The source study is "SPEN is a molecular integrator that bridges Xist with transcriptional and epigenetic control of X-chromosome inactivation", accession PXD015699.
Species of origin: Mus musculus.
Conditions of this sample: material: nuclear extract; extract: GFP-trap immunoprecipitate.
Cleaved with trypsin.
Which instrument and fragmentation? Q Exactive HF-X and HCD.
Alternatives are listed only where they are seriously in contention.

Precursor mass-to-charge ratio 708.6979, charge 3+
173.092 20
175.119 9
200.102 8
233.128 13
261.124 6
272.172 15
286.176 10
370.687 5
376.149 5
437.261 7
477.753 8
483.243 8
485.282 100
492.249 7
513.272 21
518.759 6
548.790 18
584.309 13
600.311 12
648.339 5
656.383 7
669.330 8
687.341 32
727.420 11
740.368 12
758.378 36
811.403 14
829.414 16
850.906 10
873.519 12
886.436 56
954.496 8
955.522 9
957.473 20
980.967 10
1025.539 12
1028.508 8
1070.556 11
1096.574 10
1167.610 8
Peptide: TALPGRSEAAAAAAGAASDPAAAR [0.99]
Modifications: none
Molecular formula: C87H146N30O32
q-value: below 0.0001
Organism: Mus musculus
Observed mass: 2123.072 Da
Residues the ladder does not order: T1-A2, P4-A10, P20-A23
Explained peaks: 175.119 -> y1; 485.282 -> y5; 600.311 -> y6; 687.341 -> y7; 758.378 -> y8; 829.414 -> y9; 886.436 -> y10; 957.473 -> y11; 1028.508 -> y12; 173.092 -> b2; 286.176 -> b3; 954.496 -> b10; 477.753 -> b10 2+; 1025.539 -> b11; 513.272 -> b11 2+; 1096.574 -> b12; 548.790 -> b12 2+; 1167.610 -> b13; 584.309 -> b13 2+; 648.339 -> b15 2+; 669.330 -> y7-H2O; 740.368 -> y8-H2O; 370.687 -> y8-H2O 2+; 811.403 -> y9-H2O; 200.102 -> internal AAG
Looks chimeric with: KKKPDYLPYAEDESVDDLAQQKPR, 4+, precursor 709.11. Ions: 272.172 -> y2; 656.383 -> y5; 727.420 -> y6; 873.519 -> b7; 1070.556 -> y9